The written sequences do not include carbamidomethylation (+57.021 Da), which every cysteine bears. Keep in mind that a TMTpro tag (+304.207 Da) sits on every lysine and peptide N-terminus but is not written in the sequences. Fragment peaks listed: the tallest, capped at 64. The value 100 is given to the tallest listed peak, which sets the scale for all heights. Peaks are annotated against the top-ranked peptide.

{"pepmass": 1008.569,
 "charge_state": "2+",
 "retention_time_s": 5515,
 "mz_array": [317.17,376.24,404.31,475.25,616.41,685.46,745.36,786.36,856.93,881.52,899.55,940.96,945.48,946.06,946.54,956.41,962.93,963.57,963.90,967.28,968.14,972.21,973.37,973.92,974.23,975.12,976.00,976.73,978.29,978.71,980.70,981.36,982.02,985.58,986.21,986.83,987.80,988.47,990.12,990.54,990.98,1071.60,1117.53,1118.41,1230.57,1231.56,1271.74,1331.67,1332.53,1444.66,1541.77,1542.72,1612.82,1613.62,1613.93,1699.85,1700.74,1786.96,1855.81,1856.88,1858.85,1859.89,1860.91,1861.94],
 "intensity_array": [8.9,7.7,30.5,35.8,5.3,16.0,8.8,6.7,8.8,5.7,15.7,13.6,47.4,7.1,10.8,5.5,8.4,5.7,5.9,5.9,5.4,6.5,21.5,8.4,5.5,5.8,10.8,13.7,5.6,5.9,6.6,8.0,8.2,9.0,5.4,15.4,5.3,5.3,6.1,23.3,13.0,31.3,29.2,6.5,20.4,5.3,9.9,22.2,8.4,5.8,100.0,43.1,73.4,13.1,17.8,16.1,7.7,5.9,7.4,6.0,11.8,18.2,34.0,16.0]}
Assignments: y3 +AAR (317.17) | y7 (745.36) | y9 +AE (945.48) | y11 +GD (1117.53) | y12 +I (1230.57) | y13 +T (1331.67) | y14 +L (1444.66) | y15 +P (1541.77) | y16 +A (1612.82) | b1 +V (404.31) | b2 +A (475.25) | b4 +PL (685.46) | b5 +T (786.36) | b6 +I (899.55) | b8 +GD (1071.60) | b10 +AE (1271.74) | b14 (1699.85) | b6-H2O (881.52) | a1 (376.24) | y11 isotope (1118.41) | y12 isotope (1231.56) | y13 isotope (1332.53) | y15 isotope (1542.72) | b14 isotope (1700.74)
Leading candidate: VAPLTIGDAETLVDAAR (confidence 99%)
Modifications: only the fixed ones; Molecular formula: C82[13C]7H151N21[15N]2O29; From protein: PduO (KY5_4025c, A0A291QC52); Position in protein: 7-23; Cleavage: one end was not made by the enzyme; Order taken from the database: G7-D8, A9-E10, T11-D14, A15-R17

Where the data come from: The sample originates from Streptomyces formicae. The sample: material: whole-cell biomass; medium: SFM agar; time: 5 days growth. Enzyme: trypsin. Instrument: Orbitrap Eclipse (fragmentation by CID). Fragment m/z values are accurate only to about 0.5.